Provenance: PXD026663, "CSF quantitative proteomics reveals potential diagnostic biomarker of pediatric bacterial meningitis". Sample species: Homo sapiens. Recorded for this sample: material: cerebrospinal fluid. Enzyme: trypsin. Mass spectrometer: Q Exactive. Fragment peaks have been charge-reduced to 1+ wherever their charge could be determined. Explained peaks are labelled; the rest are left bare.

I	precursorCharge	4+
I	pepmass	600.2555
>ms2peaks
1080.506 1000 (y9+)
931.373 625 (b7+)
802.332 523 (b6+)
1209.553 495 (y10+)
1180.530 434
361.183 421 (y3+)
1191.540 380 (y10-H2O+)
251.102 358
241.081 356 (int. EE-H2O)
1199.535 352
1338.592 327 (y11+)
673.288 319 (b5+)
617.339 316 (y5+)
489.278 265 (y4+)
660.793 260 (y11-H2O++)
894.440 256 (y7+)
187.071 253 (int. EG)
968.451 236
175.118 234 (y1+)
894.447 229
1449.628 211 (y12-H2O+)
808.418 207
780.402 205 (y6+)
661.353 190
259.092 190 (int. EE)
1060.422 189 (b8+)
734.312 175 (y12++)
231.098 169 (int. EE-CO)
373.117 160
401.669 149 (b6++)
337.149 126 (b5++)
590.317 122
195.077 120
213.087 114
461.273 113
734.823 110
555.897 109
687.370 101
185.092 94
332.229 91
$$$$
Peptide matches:
* (cam)-SQREDEEEEEGENYQKGER - 45%
* SQRE(cam)DEEEEEGENYQKGER - 15%
* SQRED(cam)EEEEEGENYQKGER - 10%
Precursor neutral mass: 2396.993 Da